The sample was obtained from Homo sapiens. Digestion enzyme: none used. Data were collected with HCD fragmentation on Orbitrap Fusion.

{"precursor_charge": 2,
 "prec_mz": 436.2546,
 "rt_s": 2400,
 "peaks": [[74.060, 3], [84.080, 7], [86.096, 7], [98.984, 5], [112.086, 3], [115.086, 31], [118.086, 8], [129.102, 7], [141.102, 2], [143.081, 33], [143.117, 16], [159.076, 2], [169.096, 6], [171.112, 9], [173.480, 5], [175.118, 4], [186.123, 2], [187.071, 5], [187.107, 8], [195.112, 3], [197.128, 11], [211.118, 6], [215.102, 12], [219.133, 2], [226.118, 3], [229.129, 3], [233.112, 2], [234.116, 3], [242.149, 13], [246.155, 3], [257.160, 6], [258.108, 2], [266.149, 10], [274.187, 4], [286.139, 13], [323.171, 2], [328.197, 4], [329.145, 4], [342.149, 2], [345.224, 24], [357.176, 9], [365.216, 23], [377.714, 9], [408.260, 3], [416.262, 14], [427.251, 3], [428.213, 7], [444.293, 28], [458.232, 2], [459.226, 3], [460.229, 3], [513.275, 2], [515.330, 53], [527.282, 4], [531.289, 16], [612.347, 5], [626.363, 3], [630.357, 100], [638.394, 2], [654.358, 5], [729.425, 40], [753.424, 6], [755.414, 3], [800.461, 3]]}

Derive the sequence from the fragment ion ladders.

Precursor neutral mass is 870.495 Da (m/z 436.2546, charge state 2+).

From a start of water plus a proton (19.018), the y ions read from the C-terminal end:
y1 118.086: +99.068 = V
y2 274.187: +156.101 = R
y3 345.224: +71.037 = A
y4 444.293: +99.069 = V
y5 515.330: +71.037 = A
y6 630.357: +115.027 = D
y7 729.425: +99.068 = V
y8 800.461: +71.036 = A
From: last y ion; to: whole peptide (MH+); difference: 71.04 = A

For the b series, read from the N-terminus and start from a proton (1.007):
b2 143.081: +142.074 = maybe A + A
b3 242.149: +99.068 = V
b4 357.176: +115.027 = D
b5 428.213: +71.037 = A
b6 527.282: +99.069 = V
Taking water and the last b ion from MH+ leaves 326.21 = an unread stretch

Result: AAVDAVARV, 870.492 Da (calculated).

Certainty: near certain, 99%
Annotated peaks: 112.086 immonium R-NH3, 115.086 a2, 118.086 y1, 143.081 b2, 143.117 AV-CO internal, 159.076 DA-CO internal, 171.112 AV internal, 187.071 DA internal, 187.107 VD-CO internal, 215.102 VD internal, 242.149 b3, 257.160 y2-NH3, 274.187 y2, 286.139 AVD internal, 328.197 y3-NH3, 345.224 y3, 357.176 b4, 365.216 y7++, 377.714 b8++, 427.251 parent-H2O++, 428.213 b5, 444.293 y4, 515.330 y5, 527.282 b6, 612.347 y6-H2O, 630.357 y6, 729.425 y7, 800.461 y8